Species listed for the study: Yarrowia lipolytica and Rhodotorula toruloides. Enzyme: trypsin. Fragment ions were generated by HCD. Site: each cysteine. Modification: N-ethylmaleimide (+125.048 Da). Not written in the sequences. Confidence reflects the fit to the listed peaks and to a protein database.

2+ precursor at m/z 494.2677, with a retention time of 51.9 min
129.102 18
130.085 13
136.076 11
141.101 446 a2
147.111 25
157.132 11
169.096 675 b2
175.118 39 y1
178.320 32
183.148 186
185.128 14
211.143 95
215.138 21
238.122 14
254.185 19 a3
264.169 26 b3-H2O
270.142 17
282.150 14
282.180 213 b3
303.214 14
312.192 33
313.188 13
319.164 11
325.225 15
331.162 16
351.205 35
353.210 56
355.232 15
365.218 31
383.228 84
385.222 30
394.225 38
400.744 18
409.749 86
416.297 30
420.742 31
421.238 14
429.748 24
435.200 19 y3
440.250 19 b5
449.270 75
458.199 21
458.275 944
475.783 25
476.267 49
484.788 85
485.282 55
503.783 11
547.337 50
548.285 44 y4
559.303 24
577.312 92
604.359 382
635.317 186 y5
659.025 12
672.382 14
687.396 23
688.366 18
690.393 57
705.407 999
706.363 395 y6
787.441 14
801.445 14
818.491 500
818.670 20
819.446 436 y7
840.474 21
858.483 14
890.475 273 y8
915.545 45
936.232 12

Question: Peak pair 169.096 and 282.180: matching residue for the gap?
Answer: The match is leucine or isoleucine (L/I): gap 113.084, residue mass 113.084.

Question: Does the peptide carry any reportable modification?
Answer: No.

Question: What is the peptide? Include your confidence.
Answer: PAIASLMER
Chance of being right: 0.99